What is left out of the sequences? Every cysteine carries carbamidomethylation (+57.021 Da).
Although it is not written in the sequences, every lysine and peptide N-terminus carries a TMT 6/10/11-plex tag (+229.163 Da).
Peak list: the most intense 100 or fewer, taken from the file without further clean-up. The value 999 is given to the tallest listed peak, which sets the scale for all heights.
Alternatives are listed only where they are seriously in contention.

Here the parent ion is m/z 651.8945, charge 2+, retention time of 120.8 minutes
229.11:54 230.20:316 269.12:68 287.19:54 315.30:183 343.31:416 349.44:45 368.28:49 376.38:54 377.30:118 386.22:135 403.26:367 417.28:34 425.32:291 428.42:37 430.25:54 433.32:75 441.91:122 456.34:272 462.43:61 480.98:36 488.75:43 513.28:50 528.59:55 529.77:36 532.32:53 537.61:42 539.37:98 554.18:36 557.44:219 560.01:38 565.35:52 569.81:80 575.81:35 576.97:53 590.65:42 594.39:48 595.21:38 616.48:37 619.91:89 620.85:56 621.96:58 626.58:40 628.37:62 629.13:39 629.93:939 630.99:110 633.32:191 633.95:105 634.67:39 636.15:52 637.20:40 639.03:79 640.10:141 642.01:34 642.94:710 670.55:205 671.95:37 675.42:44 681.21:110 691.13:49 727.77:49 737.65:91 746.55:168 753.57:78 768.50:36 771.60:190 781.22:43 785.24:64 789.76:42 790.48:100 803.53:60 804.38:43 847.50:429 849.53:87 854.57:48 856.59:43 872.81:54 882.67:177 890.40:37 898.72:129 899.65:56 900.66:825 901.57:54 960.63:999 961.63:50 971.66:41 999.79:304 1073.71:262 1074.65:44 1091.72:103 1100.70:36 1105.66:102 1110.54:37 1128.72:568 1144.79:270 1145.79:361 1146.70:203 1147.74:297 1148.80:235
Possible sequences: {"ILTLTEVER": 0.99}
Backbone bonds with an ion: 8 of 8 | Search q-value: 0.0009 | Taxon: Homo sapiens | Neutral mass: 1301.774 Da | Order taken from the database: none
Labelled peaks:
* 287.19 = y2-NH3
* 315.30 = a1
* 343.31 = b1
* 386.22 = y3-NH3
* 403.26 = y3
* 428.42 = a2
* 456.34 = b2
* 532.32 = y4
* 539.37 = b3-H2O
* 557.44 = b3
* 633.32 = y5
* 642.94 = precursor-H2O^2
* 670.55 = b4
* 746.55 = y6
* 753.57 = b5-H2O
* 771.60 = b5
* 847.50 = y7
* 882.67 = b6-H2O
* 900.66 = b6
* 901.57 = b6 13C
* 960.63 = y8
* 961.63 = y8 13C
* 971.66 = a7
* 999.79 = b7
* 1100.70 = a8
* 1128.72 = b8

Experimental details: The origin of the sample is Homo sapiens. Sample conditions: run type: fraction series; strain: Jurkat; material: cells; health: T-cell acute lymphoblastic leukemia cell line; time: 4 hours; tmt channels: vehicle (DMSO) x3, ALV1 1 µM, ALV2 1 µM; fraction: 17. Protease: trypsin. Peptides were fragmented with CID and the spectra were recorded on Orbitrap Fusion Lumos. Fragment m/z values are accurate only to about 0.5.